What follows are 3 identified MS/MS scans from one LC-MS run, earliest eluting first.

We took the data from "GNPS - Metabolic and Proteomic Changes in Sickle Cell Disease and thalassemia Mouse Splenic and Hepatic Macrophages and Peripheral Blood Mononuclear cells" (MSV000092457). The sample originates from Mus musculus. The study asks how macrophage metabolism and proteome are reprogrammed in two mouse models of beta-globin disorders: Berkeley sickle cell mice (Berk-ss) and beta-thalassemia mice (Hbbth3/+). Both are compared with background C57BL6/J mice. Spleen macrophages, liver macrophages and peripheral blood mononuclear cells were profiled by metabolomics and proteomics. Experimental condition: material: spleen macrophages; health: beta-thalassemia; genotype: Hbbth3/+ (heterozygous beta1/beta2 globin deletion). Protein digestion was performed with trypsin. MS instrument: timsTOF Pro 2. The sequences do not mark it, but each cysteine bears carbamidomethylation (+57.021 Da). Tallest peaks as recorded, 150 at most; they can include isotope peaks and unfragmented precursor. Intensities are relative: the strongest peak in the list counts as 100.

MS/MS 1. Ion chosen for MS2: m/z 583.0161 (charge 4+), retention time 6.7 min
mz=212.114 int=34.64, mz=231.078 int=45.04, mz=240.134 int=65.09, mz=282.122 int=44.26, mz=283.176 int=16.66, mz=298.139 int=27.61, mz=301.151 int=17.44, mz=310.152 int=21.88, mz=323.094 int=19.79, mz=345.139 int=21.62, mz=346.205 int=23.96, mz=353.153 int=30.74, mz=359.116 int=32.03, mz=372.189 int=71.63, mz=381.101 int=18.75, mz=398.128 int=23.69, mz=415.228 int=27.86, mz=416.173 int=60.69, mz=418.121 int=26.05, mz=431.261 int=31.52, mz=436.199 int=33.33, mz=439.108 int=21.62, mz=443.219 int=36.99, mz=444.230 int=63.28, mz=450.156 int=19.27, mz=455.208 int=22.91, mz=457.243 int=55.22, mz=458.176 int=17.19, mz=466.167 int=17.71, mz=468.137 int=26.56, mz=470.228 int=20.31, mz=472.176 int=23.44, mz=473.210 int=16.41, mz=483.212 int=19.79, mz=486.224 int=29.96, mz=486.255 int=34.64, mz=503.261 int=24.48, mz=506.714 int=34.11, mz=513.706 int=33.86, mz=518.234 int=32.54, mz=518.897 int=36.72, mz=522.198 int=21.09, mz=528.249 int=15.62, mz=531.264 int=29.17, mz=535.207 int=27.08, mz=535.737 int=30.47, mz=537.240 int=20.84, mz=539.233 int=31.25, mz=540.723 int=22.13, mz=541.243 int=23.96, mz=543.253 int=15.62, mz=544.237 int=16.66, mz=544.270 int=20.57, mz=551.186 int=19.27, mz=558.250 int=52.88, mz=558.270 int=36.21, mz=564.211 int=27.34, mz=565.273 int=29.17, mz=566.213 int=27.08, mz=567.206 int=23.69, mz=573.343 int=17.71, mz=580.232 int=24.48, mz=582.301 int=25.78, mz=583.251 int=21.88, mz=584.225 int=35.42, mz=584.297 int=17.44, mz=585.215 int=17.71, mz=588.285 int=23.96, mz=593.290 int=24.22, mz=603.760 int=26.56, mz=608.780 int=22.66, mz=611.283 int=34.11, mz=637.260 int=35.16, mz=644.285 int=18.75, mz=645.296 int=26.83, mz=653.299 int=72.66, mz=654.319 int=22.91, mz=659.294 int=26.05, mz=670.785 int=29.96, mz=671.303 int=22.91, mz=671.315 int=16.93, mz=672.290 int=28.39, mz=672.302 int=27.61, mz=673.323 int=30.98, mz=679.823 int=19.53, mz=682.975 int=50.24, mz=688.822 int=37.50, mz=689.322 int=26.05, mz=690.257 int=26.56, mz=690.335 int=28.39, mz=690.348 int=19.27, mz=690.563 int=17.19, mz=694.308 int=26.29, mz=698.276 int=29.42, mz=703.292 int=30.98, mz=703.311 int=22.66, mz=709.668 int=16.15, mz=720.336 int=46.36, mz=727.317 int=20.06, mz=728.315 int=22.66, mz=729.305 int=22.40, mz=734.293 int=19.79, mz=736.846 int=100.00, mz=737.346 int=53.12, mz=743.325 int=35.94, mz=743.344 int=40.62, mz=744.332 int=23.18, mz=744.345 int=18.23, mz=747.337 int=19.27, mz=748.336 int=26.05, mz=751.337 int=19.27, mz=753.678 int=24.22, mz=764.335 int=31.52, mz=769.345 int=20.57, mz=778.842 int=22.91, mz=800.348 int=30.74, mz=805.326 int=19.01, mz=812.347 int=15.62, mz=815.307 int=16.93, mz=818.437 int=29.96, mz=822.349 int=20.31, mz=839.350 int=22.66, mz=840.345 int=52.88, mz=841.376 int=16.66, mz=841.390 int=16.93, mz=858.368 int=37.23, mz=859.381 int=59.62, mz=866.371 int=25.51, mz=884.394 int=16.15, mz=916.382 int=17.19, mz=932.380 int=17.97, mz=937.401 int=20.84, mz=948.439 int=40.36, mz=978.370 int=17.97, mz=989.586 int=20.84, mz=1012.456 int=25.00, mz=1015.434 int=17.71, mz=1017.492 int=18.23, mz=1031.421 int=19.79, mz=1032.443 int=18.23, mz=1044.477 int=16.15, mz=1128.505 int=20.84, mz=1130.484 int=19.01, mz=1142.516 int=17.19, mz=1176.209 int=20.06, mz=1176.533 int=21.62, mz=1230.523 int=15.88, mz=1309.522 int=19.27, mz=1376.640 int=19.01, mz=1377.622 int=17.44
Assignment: ADAGKDANNPAENGDAKTDQAQK
Confidence: fairly confident
Modifications: none
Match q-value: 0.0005
Protein: Non-histone chromosomal protein HMG-17 (Hmgn2, P09602)
Species: Mus musculus
Measured neutral mass: 2328.035 Da
Matched peaks: 346.205 -> y3; 415.228 -> a5; 443.219 -> b5; 457.243 -> y4-NH3; 531.264 -> y10²⁺; 558.250 -> b6; 588.285 -> y11²⁺; 611.283 -> b7-H2O; 644.285 -> y12-NH3²⁺; 672.302 -> y19³⁺; 673.323 -> y6-NH3; 690.335 -> y6; 728.315 -> b22³⁺; 736.846 -> y14²⁺; 737.346 -> y14²⁺+i; 743.325 -> b8; 744.332 -> b8+i; 818.437 -> y7; 839.350 -> b9-H2O; 840.345 -> b9-NH3; 937.401 -> b10-NH3; 1044.477 -> y10-NH3

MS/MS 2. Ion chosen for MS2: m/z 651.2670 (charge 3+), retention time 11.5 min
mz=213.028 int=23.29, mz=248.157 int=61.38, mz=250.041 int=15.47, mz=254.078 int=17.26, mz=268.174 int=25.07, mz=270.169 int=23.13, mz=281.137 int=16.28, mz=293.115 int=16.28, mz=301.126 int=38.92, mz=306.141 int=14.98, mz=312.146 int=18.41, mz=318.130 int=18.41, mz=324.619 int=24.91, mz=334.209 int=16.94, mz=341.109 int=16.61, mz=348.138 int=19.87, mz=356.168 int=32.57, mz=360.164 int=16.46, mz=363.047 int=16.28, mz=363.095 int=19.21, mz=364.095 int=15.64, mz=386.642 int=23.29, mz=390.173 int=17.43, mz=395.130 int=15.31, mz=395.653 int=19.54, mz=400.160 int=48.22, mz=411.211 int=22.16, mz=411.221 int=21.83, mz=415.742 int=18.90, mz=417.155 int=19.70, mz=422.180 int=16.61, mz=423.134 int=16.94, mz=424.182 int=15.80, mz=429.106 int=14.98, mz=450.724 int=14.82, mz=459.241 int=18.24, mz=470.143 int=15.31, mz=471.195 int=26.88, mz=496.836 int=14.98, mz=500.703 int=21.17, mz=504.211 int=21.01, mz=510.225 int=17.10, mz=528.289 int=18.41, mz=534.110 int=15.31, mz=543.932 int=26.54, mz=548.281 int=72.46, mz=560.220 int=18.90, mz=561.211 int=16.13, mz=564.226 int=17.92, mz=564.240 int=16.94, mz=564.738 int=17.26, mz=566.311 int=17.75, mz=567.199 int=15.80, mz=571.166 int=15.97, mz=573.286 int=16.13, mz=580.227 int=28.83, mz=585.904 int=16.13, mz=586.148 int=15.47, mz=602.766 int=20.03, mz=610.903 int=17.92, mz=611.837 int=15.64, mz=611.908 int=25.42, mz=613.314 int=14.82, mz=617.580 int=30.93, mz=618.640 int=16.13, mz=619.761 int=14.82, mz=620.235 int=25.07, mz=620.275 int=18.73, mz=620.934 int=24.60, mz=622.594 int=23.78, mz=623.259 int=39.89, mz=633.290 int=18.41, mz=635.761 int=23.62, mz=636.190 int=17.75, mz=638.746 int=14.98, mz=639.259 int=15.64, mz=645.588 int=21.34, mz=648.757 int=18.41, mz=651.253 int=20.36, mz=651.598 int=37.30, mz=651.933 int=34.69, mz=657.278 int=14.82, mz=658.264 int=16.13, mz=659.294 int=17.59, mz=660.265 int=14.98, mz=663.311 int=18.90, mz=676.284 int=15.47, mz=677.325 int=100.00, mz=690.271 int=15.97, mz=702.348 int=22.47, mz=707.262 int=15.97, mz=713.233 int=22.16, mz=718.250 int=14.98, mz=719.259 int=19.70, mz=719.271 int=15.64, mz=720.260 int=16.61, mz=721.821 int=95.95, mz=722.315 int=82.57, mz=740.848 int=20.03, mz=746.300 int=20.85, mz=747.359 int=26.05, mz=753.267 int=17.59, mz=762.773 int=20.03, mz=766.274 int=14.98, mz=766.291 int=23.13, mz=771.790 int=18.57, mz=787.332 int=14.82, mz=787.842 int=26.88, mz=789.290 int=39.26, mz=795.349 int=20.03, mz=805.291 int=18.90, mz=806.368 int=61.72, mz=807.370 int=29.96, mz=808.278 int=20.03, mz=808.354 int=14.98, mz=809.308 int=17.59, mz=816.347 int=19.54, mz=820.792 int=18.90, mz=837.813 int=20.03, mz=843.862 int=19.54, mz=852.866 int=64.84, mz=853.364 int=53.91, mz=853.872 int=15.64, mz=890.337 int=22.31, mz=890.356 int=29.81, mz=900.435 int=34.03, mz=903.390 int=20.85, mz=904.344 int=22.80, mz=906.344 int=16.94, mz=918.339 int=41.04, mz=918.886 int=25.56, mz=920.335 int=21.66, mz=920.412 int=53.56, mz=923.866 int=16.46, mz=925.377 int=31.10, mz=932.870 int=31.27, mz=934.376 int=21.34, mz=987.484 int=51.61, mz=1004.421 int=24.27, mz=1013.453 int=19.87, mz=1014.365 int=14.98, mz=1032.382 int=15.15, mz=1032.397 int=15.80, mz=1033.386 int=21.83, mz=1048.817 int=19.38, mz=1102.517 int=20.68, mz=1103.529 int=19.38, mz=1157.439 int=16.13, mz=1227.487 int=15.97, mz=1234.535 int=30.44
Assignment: SCDFHAAENNEEHYTK
Confidence: confident
Modifications: only the fixed ones
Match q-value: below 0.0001
Protein: Protein 4.2 (Epb42, P49222)
Species: Mus musculus
Measured neutral mass: 1950.779 Da
Matched peaks: 248.157 -> y2; 356.168 -> internal FHA; 363.095 -> b3; 400.160 -> internal DFH; 411.221 -> y3; 423.134 -> internal CDF; 471.195 -> internal DFHA; 548.281 -> y4; 645.588 -> p-NH3³⁺; 677.325 -> y5; 718.250 -> b6; 721.821 -> y12²⁺; 762.773 -> b13-NH3²⁺; 789.290 -> b7; 795.349 -> y13²⁺; 806.368 -> y6; 807.370 -> y6+i; 843.862 -> y14-H2O²⁺; 852.866 -> y14²⁺; 853.364 -> y14²⁺+i; 853.872 -> y14²⁺+2i; 903.390 -> y7-NH3; 918.339 -> b8; 920.412 -> y7; 923.866 -> y15-H2O²⁺; 932.870 -> y15²⁺; 1014.365 -> b9-H2O; 1032.382 -> b9; 1234.535 -> y10

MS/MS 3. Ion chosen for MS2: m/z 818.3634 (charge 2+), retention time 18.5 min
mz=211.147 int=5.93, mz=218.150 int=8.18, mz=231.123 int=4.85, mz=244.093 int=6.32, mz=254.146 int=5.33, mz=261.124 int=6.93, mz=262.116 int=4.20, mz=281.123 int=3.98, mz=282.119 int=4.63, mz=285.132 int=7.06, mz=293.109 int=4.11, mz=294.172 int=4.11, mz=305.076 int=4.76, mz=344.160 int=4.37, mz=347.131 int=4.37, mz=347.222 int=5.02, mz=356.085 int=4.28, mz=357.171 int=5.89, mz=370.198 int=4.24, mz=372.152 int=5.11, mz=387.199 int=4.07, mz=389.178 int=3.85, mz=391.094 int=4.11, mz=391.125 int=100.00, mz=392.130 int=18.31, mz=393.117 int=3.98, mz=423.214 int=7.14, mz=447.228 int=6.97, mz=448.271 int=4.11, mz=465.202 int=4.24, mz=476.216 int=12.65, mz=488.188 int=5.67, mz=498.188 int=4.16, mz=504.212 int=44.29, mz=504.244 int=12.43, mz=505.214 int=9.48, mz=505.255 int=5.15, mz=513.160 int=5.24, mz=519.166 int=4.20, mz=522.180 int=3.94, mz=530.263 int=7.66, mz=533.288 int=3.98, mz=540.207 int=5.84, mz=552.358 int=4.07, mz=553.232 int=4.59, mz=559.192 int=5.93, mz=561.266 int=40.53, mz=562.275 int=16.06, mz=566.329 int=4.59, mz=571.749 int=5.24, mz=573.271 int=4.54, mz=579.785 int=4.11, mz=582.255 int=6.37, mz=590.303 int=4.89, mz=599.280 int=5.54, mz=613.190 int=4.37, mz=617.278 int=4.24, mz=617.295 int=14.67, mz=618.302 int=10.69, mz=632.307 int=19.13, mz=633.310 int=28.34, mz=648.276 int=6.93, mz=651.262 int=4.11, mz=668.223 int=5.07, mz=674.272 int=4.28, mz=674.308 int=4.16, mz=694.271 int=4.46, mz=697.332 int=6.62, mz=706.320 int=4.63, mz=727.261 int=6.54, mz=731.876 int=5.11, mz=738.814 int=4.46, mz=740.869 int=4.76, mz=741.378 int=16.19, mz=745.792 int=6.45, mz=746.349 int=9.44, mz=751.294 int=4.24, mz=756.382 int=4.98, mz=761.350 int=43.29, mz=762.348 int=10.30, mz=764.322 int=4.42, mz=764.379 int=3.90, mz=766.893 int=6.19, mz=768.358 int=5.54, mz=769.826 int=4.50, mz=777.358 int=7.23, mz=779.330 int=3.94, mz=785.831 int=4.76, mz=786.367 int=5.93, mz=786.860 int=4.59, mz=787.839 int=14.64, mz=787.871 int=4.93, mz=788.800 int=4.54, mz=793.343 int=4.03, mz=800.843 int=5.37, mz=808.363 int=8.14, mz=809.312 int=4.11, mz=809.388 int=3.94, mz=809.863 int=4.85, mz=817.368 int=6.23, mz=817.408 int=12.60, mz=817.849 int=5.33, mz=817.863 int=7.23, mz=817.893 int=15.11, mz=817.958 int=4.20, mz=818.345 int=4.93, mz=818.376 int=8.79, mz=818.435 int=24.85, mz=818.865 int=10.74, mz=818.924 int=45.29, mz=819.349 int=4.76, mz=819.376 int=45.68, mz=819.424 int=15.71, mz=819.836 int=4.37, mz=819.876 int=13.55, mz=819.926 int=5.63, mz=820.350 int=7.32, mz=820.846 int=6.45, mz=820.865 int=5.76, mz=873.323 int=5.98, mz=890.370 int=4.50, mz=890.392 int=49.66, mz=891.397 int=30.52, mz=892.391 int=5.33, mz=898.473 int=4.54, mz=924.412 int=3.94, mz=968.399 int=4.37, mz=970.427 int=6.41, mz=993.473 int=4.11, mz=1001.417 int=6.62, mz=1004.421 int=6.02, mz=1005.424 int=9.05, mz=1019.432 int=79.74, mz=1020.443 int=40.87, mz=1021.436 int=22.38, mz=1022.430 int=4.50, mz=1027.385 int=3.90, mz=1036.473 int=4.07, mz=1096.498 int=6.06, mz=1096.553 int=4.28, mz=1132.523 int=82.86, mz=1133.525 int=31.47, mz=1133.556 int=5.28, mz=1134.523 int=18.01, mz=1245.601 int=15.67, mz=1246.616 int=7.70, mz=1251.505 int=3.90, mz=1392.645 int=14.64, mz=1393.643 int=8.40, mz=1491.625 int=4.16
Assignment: DQM(+15.99)LLEEEAGGGQSR
Confidence: confident
Modifications: oxidation on M3
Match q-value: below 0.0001
Protein: Apolipoprotein B receptor (Apobr, Q8VBT6)
Species: Mus musculus
Measured neutral mass: 1634.712 Da
Matched peaks: 244.093 -> b2; 261.124 -> internal M(+15.99)L; 391.125 -> b3; 392.130 -> b3+i; 447.228 -> y4; 476.216 -> a4; 504.212 -> b4; 504.244 -> y5; 505.214 -> b4+i; 561.266 -> y6; 562.275 -> y6+i; 599.280 -> b5-H2O; 617.295 -> b5; 618.302 -> b5+i; 632.307 -> y7; 761.350 -> y8; 762.348 -> y8+i; 786.367 -> p-CH4SO²⁺; 809.863 -> p-NH3²⁺; 890.392 -> y9; 891.397 -> y9+i; 1001.417 -> y10-H2O; 1004.421 -> b8; 1019.432 -> y10; 1020.443 -> y10+i; 1132.523 -> y11; 1133.525 -> y11+i; 1134.523 -> y11+2i; 1245.601 -> y12; 1392.645 -> y13; 1393.643 -> y13+i